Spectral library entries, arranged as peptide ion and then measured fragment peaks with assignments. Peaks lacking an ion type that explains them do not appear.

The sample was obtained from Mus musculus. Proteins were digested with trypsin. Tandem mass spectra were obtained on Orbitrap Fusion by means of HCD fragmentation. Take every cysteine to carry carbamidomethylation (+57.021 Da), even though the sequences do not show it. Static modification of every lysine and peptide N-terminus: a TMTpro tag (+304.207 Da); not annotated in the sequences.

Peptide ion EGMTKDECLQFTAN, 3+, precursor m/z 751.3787
120.081,0.231 <F immonium>
187.072,0.106 <y2-NH3+>
204.098,0.153 <y2+>
305.216,0.099 <intact tag>
434.258,0.096 <b1+>
491.280,0.078 <b2+>
578.340,0.338 <b5++>
622.320,0.150 <b3+>
635.854,0.481 <b6++>
700.375,0.564 <b7++>
723.372,0.076 <b4+>
771.383,0.082 <b8-H2O++>
780.390,1.000 <b8++>
836.932,0.394 <b9++>
900.962,0.521 <b10++>
Confidence: very high, 99%